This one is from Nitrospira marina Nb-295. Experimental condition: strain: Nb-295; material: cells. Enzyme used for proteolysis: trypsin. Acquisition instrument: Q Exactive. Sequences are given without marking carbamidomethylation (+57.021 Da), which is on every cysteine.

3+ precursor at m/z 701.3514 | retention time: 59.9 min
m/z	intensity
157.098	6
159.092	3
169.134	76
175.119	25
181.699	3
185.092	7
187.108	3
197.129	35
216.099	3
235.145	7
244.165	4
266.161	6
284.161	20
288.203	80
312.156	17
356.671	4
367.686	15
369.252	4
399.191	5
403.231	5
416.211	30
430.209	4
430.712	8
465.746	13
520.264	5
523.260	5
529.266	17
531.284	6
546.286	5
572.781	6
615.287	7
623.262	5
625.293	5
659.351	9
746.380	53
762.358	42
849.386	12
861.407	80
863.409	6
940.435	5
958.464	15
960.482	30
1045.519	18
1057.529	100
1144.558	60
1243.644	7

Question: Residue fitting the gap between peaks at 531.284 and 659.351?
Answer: A residue mass of 128.059, that of glutamine (Q), matches the observed gap of 128.067.

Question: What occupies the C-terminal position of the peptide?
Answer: Arginine, symbol R.

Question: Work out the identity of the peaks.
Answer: y1 +R at 175.119 | y2 +I at 288.203 | y3 +D at 403.231 | y4 +Q at 531.284 | y5 +Q at 659.351 | y10 at 1144.558 | y10++ at 572.781 | y11 +V at 1243.644 | b2 +HK at 266.161 | b5 +EGY at 615.287 | b6 +F at 762.358 | b7++ +P at 430.209 | b8 +V at 958.464

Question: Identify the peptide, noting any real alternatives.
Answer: {"HKEGYFPVAPTDTQQDIR": "98%"}

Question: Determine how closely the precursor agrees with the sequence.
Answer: +4.5 ppm, based on a calculated m/z of 701.3482.

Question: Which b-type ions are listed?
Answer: b2, b5, b6, b7 and b8.

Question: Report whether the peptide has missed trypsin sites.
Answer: The count is 1, after K2.

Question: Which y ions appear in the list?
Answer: y1, y2, y3, y4, y5, y10 and y11.